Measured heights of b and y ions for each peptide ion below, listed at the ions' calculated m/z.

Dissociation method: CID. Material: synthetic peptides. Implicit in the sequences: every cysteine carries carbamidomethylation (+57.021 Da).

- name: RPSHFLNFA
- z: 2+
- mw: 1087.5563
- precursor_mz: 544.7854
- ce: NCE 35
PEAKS
Masse 237.1234, Int. 70 y2
Masse 239.6297, Int. 2 b4^2
Masse 254.1611, Int. 62 b2
Masse 313.1639, Int. 46 b5^2
Masse 341.1932, Int. 12 b3
Masse 351.1663, Int. 37 y3
Masse 369.7059, Int. 75 b6^2
Masse 418.2085, Int. 42 y7^2
Masse 426.7274, Int. 999 b7^2
Masse 464.2504, Int. 26 y4
Masse 478.2521, Int. 194 b4
Masse 500.2616, Int. 783 b8^2
Masse 611.3188, Int. 24 y5
Masse 625.3205, Int. 125 b5
Masse 738.4045, Int. 260 b6
Masse 748.3777, Int. 13 y6
Masse 835.4097, Int. 38 y7
Masse 852.4475, Int. 152 b7
Masse 932.4625, Int. 4 y8
Masse 999.5159, Int. 1 b8
$$$$

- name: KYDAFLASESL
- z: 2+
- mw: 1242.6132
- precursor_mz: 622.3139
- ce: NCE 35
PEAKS
Masse 219.1339, Int. 270 y2
Masse 292.1656, Int. 21 b2
Masse 313.1526, Int. 5 b5^2
Masse 348.1765, Int. 56 y3
Masse 369.6947, Int. 3 b6^2
Masse 405.2133, Int. 20 b7^2
Masse 407.1925, Int. 56 b3
Masse 435.2086, Int. 437 y4
Masse 448.7292, Int. 10 b8^2
Masse 478.2296, Int. 135 b4
Masse 506.2457, Int. 388 y5
Masse 513.2505, Int. 53 b9^2
Masse 556.7666, Int. 352 b10^2
Masse 625.2980, Int. 22 b5
Masse 738.3821, Int. 700 b6
Masse 766.3981, Int. 125 y7
Masse 809.4192, Int. 999 b7
Masse 837.4352, Int. 38 y8
Masse 896.4512, Int. 180 b8
Masse 952.4622, Int. 15 y9
Masse 1025.4939, Int. 430 b9
Masse 1112.5259, Int. 165 b10
Masse 1115.5255, Int. 3 y10
$$$$

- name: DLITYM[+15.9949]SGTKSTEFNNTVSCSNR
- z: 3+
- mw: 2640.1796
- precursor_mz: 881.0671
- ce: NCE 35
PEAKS
Masse 289.1619, Int. 21 y2
Masse 312.1319, Int. 21 y5^2
Masse 342.2024, Int. 40 b3
Masse 361.6661, Int. 28 y6^2
Masse 376.1939, Int. 80 y3
Masse 412.1900, Int. 30 y7^2
Masse 443.2500, Int. 30 b4
Masse 469.2114, Int. 19 y8^2
Masse 526.2329, Int. 78 y9^2
Masse 536.2245, Int. 246 y4
Masse 606.3134, Int. 111 b5
Masse 607.2921, Int. 90 b11^2
Masse 623.2566, Int. 790 y5
Masse 664.2884, Int. 88 y11^2
Masse 714.8123, Int. 88 y12^2
Masse 722.3250, Int. 368 y6
Masse 722.3372, Int. 368 b13^2
Masse 753.3488, Int. 431 b6
Masse 758.3282, Int. 140 y13^2
Masse 795.8715, Int. 319 b14^2
Masse 822.3757, Int. 186 y14^2
Masse 823.3727, Int. 240 y7
Masse 840.3808, Int. 295 b7
Masse 852.8929, Int. 330 b15^2
Masse 872.8996, Int. 999 y15^2
Masse 897.4022, Int. 37 b8
Masse 901.4103, Int. 131 y16^2
Masse 937.4156, Int. 136 y8
Masse 944.9263, Int. 114 y17^2
Masse 960.4382, Int. 225 b17^2
Masse 998.4500, Int. 31 b9
Masse 1009.9724, Int. 360 b18^2
Masse 1018.4440, Int. 177 y18^2
Masse 1051.4585, Int. 148 y9
Masse 1053.4884, Int. 79 b19^2
Masse 1126.5449, Int. 56 b10
Masse 1133.5038, Int. 60 b20^2
Masse 1150.4995, Int. 155 y20^2
Masse 1177.0198, Int. 56 b21^2
Masse 1198.5270, Int. 124 y10
Masse 1213.5769, Int. 18 b11
Masse 1263.5836, Int. 50 y22^2
Masse 1314.6246, Int. 41 b12
Masse 1327.5696, Int. 51 y11
Masse 1428.6172, Int. 7 y12
Masse 1443.6672, Int. 76 b13
Masse 1515.6493, Int. 5 y13
Masse 1590.7356, Int. 12 b14
Masse 1643.7443, Int. 5 y14
Masse 1704.7786, Int. 7 b15
Masse 1818.8214, Int. 4 b16
$$$$